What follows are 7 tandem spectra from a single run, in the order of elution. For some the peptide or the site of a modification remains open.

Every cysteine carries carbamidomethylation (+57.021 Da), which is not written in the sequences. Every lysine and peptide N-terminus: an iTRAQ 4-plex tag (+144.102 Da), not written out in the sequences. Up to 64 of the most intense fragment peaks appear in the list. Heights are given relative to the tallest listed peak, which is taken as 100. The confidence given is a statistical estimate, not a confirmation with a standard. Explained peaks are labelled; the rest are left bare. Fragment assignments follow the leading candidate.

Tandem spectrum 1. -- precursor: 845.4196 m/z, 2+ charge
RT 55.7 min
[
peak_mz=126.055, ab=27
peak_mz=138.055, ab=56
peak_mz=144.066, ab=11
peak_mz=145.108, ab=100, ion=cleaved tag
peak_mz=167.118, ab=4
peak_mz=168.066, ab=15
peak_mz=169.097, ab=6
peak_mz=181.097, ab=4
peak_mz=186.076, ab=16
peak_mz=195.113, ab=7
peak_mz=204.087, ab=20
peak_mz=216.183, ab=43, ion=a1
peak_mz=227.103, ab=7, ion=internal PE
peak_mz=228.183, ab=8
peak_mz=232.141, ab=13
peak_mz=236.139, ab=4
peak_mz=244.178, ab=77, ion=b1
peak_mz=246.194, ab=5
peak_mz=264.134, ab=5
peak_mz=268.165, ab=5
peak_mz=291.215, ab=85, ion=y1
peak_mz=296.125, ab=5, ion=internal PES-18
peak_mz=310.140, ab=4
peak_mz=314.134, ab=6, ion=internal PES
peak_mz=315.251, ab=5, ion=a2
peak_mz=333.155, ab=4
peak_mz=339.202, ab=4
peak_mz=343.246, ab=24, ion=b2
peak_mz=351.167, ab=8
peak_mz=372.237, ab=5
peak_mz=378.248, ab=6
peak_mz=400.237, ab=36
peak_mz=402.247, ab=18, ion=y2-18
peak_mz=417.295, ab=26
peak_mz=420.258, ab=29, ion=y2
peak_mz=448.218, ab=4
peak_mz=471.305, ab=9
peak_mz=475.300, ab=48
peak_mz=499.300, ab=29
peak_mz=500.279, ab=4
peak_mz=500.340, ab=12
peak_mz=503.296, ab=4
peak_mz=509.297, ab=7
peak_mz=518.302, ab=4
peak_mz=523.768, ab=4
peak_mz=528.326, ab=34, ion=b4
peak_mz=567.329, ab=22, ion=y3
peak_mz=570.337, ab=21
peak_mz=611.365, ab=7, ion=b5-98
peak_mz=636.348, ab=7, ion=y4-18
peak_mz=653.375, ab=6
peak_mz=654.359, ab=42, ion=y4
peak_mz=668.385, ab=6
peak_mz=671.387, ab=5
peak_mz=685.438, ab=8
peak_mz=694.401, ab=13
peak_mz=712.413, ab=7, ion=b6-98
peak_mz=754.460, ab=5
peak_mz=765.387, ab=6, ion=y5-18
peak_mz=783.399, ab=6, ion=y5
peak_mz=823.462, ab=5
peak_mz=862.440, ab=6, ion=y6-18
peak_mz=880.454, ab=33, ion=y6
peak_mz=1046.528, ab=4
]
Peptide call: VVGQT(ph)TPESFEK (prob. 55%) / VVGQTT(ph)PESFEK (prob. 45%)
Positional isomers that this scan does not fully resolve.

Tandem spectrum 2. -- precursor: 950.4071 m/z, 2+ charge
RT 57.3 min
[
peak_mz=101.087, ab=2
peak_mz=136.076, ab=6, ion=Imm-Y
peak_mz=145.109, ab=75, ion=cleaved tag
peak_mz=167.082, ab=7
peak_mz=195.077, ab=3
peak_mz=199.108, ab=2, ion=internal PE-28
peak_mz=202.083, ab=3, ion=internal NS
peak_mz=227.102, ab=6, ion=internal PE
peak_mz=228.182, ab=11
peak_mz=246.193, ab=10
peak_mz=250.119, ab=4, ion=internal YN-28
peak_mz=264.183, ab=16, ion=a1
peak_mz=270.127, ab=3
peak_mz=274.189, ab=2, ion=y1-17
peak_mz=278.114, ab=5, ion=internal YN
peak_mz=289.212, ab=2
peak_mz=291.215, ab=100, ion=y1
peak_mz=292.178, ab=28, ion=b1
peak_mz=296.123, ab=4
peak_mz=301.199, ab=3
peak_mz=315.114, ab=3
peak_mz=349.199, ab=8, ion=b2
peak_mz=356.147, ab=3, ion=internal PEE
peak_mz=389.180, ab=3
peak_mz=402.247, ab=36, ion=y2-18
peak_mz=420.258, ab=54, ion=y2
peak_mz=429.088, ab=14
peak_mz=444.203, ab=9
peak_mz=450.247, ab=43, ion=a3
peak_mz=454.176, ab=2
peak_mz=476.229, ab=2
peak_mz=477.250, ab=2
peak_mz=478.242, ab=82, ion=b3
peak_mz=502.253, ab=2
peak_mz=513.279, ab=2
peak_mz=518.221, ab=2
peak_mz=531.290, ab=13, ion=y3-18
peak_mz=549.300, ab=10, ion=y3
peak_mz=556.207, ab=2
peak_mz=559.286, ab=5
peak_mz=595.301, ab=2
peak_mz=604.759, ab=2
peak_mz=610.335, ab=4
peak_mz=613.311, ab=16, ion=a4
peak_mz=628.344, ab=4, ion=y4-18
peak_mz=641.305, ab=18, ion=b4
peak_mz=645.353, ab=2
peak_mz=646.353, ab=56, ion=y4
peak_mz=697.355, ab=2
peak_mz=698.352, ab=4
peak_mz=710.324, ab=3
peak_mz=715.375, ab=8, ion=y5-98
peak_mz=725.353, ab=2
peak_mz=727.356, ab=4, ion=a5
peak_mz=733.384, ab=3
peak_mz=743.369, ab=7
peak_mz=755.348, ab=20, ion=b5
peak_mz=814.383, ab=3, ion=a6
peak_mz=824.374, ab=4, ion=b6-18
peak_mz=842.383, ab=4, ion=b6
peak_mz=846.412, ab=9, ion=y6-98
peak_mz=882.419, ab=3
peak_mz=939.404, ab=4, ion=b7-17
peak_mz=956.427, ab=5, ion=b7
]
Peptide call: FGEYNSNMS(ph)PEEK (prob. 99%)
PTMs: phosphorylation on S9 | Calculated monoisotopic mass: 1898.8001 Da | Mass error: -0.3 ppm | Explained intensity: 84% | Cleavages seen: 11 of 12

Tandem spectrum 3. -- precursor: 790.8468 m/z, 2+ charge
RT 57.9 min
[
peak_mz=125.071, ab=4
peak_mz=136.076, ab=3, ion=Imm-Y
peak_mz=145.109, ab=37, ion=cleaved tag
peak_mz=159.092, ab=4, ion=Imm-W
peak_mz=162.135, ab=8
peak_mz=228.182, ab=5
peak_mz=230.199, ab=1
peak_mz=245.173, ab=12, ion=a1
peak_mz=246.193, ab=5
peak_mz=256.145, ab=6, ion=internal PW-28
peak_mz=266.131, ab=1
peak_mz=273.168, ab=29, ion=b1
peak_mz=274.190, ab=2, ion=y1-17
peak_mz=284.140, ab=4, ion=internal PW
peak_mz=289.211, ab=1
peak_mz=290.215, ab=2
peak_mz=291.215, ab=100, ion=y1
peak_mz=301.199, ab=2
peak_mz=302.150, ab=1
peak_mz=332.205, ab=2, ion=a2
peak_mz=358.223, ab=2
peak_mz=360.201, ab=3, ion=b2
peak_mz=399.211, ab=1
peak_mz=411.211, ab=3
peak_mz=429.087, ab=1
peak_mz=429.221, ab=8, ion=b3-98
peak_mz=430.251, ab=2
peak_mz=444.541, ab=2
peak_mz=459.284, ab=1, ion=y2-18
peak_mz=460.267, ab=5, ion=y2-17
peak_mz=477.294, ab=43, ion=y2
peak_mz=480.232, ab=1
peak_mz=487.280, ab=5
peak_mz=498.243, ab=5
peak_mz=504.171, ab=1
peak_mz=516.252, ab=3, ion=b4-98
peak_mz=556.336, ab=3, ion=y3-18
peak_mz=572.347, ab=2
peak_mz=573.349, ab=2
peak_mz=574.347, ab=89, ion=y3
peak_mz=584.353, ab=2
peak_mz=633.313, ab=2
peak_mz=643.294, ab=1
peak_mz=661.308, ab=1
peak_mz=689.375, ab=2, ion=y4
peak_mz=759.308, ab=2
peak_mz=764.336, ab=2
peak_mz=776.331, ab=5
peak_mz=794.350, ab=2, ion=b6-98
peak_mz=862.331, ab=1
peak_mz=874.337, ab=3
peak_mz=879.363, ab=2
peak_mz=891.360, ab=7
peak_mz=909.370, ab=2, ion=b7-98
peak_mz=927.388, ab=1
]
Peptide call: QSS(ph)SYDDPWK (prob. 80%) / QSSS(ph)YDDPWK (prob. 15%)
Positional isomers that this scan does not fully resolve.

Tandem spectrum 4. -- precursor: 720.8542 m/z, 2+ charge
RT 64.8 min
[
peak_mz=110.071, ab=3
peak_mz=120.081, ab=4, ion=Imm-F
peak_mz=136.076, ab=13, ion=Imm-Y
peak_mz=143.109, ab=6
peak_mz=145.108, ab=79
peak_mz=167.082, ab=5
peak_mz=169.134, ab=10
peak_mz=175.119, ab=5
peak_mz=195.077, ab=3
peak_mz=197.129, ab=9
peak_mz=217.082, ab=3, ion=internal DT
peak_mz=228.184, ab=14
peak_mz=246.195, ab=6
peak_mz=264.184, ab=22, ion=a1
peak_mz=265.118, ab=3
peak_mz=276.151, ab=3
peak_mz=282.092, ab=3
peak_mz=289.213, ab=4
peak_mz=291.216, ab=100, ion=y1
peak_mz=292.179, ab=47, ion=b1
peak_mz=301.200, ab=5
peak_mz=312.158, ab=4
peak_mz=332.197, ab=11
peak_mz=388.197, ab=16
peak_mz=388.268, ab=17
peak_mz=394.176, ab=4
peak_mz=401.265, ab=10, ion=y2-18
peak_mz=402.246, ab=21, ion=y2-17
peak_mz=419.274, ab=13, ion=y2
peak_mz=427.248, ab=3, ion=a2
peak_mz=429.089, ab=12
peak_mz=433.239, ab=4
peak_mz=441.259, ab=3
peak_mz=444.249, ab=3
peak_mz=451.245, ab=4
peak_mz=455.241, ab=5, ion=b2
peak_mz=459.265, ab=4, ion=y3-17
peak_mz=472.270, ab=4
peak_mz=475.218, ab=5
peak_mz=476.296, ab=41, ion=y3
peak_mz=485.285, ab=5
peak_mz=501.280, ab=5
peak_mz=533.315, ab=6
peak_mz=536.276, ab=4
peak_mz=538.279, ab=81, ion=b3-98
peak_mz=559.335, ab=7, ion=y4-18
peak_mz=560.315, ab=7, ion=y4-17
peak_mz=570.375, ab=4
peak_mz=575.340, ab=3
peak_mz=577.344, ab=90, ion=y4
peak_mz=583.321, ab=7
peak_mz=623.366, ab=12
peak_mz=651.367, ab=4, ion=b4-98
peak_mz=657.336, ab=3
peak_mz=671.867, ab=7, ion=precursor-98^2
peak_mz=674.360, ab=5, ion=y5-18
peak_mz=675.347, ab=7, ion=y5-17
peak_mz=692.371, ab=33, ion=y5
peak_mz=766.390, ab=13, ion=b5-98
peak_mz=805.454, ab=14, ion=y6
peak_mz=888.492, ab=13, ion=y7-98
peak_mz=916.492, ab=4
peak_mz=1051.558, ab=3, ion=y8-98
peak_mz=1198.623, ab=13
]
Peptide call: FYT(ph)IDTGQK (prob. 99%)
PTMs: phosphorylation on T3 | Calculated monoisotopic mass: 1439.6941 Da | Mass error: -0.2 ppm | Explained intensity: 65% | Cleavages seen: 8 of 8

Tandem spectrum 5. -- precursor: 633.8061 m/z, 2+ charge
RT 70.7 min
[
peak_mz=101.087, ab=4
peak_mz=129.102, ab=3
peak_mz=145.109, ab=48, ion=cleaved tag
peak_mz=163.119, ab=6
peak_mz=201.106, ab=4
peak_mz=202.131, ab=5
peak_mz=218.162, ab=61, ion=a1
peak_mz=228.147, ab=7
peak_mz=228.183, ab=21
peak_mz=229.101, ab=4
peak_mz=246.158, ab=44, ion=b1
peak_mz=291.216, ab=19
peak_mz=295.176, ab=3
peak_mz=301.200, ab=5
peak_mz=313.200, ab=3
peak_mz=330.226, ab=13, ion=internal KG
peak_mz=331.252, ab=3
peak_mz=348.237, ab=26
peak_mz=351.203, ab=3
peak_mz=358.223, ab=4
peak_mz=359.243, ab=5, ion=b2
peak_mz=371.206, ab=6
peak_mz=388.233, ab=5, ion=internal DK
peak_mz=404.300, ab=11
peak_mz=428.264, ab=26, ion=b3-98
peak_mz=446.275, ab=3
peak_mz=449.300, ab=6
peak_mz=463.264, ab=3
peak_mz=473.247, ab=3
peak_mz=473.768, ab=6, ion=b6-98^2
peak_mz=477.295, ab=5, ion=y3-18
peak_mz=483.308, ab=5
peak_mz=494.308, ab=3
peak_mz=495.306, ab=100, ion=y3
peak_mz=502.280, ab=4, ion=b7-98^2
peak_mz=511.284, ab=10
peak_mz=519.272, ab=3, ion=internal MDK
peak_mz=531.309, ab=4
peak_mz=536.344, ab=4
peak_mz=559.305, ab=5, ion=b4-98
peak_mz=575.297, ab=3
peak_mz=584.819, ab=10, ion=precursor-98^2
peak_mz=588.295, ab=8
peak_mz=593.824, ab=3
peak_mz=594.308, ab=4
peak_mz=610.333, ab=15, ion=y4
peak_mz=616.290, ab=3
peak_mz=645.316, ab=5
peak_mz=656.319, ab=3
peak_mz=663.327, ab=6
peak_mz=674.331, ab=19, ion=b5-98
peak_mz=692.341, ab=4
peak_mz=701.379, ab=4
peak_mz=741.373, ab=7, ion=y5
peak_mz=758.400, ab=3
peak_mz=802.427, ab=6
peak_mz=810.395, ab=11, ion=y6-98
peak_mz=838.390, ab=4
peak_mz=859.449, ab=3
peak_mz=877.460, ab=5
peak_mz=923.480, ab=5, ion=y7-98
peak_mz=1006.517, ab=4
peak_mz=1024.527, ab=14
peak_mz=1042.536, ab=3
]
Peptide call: TLS(ph)MDKGF (prob. 99%)
PTMs: phosphorylation on S3 | Calculated monoisotopic mass: 1265.5971 Da | Mass error: +0.5 ppm | Explained intensity: 60% | Cleavages seen: 5 of 7

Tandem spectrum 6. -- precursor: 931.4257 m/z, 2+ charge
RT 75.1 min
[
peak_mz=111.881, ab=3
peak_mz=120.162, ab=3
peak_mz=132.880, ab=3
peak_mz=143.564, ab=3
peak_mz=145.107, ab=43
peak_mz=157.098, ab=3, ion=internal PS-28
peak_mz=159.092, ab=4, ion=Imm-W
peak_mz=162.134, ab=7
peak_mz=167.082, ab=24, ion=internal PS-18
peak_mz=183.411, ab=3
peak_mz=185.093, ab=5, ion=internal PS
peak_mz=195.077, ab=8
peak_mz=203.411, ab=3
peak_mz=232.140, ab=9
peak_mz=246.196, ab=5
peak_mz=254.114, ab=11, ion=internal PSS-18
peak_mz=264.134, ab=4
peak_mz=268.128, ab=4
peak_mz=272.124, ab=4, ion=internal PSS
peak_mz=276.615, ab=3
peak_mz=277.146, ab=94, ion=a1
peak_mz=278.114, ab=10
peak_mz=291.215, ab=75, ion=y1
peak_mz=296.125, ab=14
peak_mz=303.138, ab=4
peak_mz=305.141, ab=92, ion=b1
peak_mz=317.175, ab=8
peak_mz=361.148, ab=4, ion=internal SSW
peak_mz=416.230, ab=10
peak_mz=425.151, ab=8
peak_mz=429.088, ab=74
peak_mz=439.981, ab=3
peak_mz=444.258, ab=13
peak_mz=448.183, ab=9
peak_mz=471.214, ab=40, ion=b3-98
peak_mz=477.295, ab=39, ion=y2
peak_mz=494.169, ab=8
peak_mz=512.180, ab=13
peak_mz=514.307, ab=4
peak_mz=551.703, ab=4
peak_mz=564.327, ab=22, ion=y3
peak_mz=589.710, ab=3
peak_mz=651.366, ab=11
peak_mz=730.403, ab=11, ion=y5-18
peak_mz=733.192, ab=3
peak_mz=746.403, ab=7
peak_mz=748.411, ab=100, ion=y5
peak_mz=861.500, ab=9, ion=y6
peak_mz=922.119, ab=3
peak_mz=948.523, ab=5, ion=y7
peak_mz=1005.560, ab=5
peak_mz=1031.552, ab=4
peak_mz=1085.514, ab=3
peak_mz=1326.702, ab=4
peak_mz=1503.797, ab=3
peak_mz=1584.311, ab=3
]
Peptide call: CPS(ph)PTM(ox)SLPSSWK (prob. 95%)
PTMs: phosphorylation on S3 and oxidation on M6 | Calculated monoisotopic mass: 1860.8395 Da | Mass error: -1.4 ppm | Explained intensity: 62% | Cleavages seen: 7 of 12

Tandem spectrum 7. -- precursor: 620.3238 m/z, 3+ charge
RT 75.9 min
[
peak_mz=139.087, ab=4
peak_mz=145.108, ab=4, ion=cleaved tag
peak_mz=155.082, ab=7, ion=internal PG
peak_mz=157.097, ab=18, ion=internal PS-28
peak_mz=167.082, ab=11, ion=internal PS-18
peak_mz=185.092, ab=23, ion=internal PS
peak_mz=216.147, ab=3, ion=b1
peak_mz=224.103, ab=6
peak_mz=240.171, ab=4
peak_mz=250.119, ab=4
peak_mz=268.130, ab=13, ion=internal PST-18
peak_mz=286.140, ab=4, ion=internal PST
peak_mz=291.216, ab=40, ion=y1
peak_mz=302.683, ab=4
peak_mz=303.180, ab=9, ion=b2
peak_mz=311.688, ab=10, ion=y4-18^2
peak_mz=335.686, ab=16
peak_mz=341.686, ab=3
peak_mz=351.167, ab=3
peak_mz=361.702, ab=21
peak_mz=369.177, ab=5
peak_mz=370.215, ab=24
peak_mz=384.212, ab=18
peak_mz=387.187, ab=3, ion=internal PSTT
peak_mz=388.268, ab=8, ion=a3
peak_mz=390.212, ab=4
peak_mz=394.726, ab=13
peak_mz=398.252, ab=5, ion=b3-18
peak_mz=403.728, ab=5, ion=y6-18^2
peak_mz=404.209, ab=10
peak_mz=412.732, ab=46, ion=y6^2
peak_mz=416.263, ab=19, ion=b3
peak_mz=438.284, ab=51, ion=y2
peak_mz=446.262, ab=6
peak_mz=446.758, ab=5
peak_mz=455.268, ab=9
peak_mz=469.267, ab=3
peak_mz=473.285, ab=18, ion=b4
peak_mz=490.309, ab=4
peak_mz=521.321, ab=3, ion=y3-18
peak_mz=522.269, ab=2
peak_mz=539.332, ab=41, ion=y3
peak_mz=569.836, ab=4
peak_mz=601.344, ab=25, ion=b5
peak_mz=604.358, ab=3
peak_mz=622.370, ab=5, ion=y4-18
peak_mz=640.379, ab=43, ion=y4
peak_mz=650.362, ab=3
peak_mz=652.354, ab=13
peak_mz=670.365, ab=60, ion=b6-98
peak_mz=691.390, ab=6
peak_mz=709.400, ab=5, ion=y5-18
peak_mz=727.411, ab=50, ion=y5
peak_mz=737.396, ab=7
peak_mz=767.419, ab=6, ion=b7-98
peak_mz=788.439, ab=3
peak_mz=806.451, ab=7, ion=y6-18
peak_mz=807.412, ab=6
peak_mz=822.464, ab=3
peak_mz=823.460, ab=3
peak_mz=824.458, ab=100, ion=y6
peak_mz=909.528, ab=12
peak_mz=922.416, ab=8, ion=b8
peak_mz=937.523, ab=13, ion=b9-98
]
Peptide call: ASIGQS(ph)PGLPSTTFK (prob. 99%)
PTMs: phosphorylation on S6 | Calculated monoisotopic mass: 1857.9481 Da | Mass error: +0.8 ppm | Explained intensity: 74% | Cleavages seen: 12 of 14

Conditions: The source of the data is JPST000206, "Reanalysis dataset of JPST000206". The analysed material came from Homo sapiens. IMAC phosphopeptide enrichment, iTRAQ labelling (metastatic 116/117, parent 114/115), SCX fractionation, reversed-phase LC-MS/MS on LTQ Orbitrap Velos with HCD or CID fragmentation. The digest was prepared with trypsin. Instrument of acquisition: LTQ Orbitrap Velos.